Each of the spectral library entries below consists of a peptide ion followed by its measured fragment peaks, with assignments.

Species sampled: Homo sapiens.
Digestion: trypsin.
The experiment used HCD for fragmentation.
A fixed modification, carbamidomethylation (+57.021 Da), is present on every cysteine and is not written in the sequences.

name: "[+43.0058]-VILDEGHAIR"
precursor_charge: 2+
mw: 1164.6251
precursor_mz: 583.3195
mzs: [183.188, 185.164, 199.180, 211.143, 213.159, 227.175, 228.170, 229.118, 256.165, 258.181, 288.202, 325.186, 338.138, 338.184, 341.685, 342.202, 359.239, 361.694, 369.249, 399.198, 409.170, 411.229, 424.330, 425.213, 446.234, 446.735, 455.739, 496.298, 512.281, 527.317, 538.292, 553.319, 561.823, 562.317, 569.371, 570.345, 574.007, 574.339, 574.808, 592.329, 639.344, 657.423, 664.354, 682.362, 709.498, 722.375, 754.371, 797.388, 807.412, 821.453, 841.403, 887.495, 892.465, 910.471, 984.509, 985.513, 1000.538, 1002.515, 1015.527, 1016.534, 1019.578, 1023.560, 1034.600, 1049.568]
intensities: [4, 14, 9, 6, 11, 6, 4, 5, 48, 6, 8, 4, 4, 4, 6, 9, 9, 7, 5, 11, 4, 9, 4, 4, 3, 4, 30, 9, 22, 5, 4, 36, 9, 5, 4, 5, 11, 9, 9, 5, 6, 9, 6, 43, 5, 3, 5, 100, 8, 6, 12, 5, 4, 99, 4, 8, 6, 9, 11, 17, 4, 25, 32, 4]
label: [null, null, "internal IL-CO", null, null, "internal IL", "a2", "internal LD", "b2", null, "y2", null, null, null, "y6²⁺", "internal ILD", "y3", null, "b3", "y7²⁺", null, null, null, null, null, "y8-H2O²⁺", "y8²⁺", "y4", "y9²⁺", null, null, "y5", null, null, null, null, null, null, "prec-NH3²⁺", null, null, null, "y6-H2O", "y6", null, null, null, "y7", null, null, null, null, "y8-H2O", "y8", null, null, null, null, null, null, null, "y9", null, null]
Chance of being right: 99%

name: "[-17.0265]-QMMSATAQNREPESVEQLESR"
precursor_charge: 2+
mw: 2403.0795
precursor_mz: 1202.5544
mzs: [112.087, 158.093, 175.120, 245.125, 262.152, 374.122, 391.196, 443.143, 461.153, 487.252, 504.281, 514.182, 532.195, 614.330, 615.223, 615.321, 632.338, 633.243, 686.269, 729.863, 730.382, 744.358, 761.384, 778.376, 786.886, 829.859, 842.420, 860.453, 886.435, 947.483, 972.477, 976.807, 1007.474, 1016.010, 1082.009, 1102.477, 1156.569, 1166.040, 1171.538, 1173.037, 1173.578, 1179.040, 1180.539, 1185.042, 1185.524, 1187.541, 1193.560, 1194.047, 1231.526, 1233.518, 1302.616, 1441.678, 1457.607, 1458.633, 1555.748, 1556.761, 1643.724, 1683.805, 1772.757, 1901.825, 2014.874, 2142.976, 2145.007, 2249.026]
intensities: [3, 3, 19, 6, 67, 6, 8, 10, 3, 2, 8, 6, 3, 3, 10, 2, 31, 6, 9, 10, 2, 6, 7, 2, 2, 2, 3, 3, 3, 31, 2, 2, 2, 2, 2, 10, 3, 3, 3, 3, 46, 6, 16, 3, 8, 7, 31, 100, 31, 3, 14, 2, 21, 16, 3, 3, 6, 2, 16, 3, 2, 22, 6, 7]
label: ["imm(R-NH3)", "y1-NH3", "y1", "y2-NH3", "y2", "b3", "y3", "b4-H2O", "b4", "y4-NH3", "y4", "b5-H2O", "b5", "y5-H2O", "b6-H2O", null, "y5", "b6", "b7-H2O", "y12²⁺", null, "y6-NH3", "y6", "y13-NH3²⁺", "y13²⁺", null, null, "y7", "y15²⁺", "y8", "y17²⁺", null, "y18-NH3²⁺", null, null, "b10", null, null, null, null, "y10", null, null, null, null, null, null, "prec-NH3²⁺", "b11", null, "y11", null, "b13", null, "y13-NH3", "y13-NH3 13C", "b15", "y14-NH3", "b16", null, null, null, "y19-NH3", null]
Chance of being right: 99%

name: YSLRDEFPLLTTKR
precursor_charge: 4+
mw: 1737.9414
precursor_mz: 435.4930
mzs: [115.076, 119.049, 120.081, 123.080, 129.102, 130.086, 133.086, 136.076, 147.044, 147.113, 155.106, 169.086, 170.060, 173.116, 175.119, 178.086, 183.149, 198.127, 202.970, 205.957, 210.025, 211.145, 223.108, 226.118, 232.926, 235.926, 244.128, 250.937, 255.149, 261.156, 272.975, 276.933, 283.143, 286.992, 292.929, 303.935, 318.943, 320.938, 350.915, 360.687, 376.932, 394.944, 404.260, 409.215, 414.769, 423.210, 437.218, 442.217, 472.255, 475.288, 505.309, 525.966, 588.370, 600.379, 601.293, 618.392, 661.331, 701.455, 731.479, 748.362, 764.357, 828.529, 911.419, 958.499]
intensities: [9, 11, 39, 6, 21, 4, 4, 100, 5, 8, 6, 5, 50, 5, 18, 5, 13, 4, 15, 4, 14, 7, 9, 5, 7, 12, 5, 9, 10, 10, 26, 17, 8, 7, 8, 19, 63, 4, 5, 5, 6, 47, 10, 4, 14, 8, 27, 6, 5, 10, 36, 4, 5, 4, 11, 37, 8, 9, 10, 25, 5, 5, 4, 7]
label: [null, null, "imm(F)", null, null, null, null, "imm(Y)", null, null, null, null, null, null, "y1", null, null, null, null, null, null, null, "a2", null, null, null, null, null, null, null, null, null, null, null, null, null, null, null, null, null, null, null, "y3", null, "y7²⁺", null, null, null, "internal SLRD", null, "y4", "y13³⁺", null, "y5-H2O", null, "y5", null, null, "y6", null, "b6", "y7", "b7", null]
Chance of being right: 99%